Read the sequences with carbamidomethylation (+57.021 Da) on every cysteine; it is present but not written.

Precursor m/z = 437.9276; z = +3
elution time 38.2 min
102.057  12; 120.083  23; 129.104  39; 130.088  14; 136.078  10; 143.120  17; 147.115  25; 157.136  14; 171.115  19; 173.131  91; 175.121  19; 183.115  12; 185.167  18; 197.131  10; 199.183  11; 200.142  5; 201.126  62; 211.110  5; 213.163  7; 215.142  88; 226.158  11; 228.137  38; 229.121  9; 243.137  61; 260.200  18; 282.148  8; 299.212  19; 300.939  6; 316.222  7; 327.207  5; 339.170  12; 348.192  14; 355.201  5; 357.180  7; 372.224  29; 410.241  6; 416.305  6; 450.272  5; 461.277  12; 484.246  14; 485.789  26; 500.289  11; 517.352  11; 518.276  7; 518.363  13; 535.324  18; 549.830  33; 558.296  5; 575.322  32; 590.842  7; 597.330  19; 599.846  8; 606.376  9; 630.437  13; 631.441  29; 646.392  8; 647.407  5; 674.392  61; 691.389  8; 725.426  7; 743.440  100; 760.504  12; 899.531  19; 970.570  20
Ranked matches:
1) LEVAGVPKEELK: very high, 99%
PTMs: none
Elemental formula: C59H102N14O19
Theoretical neutral mass: 1310.7446 Da
Mass error: +12.5 ppm
Share of listed intensity explained: 47%
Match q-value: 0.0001
From protein: Lipid II isoglutaminyl synthase (glutamine-hydrolyzing) subunit MurT (murT, A0A5F0MXP9)
Location: 392-403
Fragment annotation: 147.12 [y1], 260.20 [y2], 646.39 [y5], 743.44 [y6], 372.22 [y6++], 899.53 [y8], 450.27 [y8++], 970.57 [y9], 485.79 [y9++], 535.32 [y10++], 599.85 [y11++], 243.14 [b2], 129.10 [y1-H2O], 130.09 [y1-NH3], 725.43 [y6-H2O], 590.84 [y11-H2O++], 518.28 [b10-NH3++], 215.14 [a2], 228.14 [internal VAG], 327.21 [internal VAGV], 355.20 [internal PKE], 357.18 [internal EVAG], 484.25 [internal PKEE], 597.33 [internal PKEEL], 102.06 [immonium E]

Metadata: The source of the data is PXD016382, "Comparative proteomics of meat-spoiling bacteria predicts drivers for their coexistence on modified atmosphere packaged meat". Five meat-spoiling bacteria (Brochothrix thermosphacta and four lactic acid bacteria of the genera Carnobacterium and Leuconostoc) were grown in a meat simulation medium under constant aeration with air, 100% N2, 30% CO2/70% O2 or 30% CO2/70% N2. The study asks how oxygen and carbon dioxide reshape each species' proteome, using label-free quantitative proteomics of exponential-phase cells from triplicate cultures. Experimental condition: material: bacterial cells; medium: meat simulation medium; time: exponential growth phase. The digest was prepared with trypsin. Fragmentation by HCD; spectra measured on Q Exactive HF-X.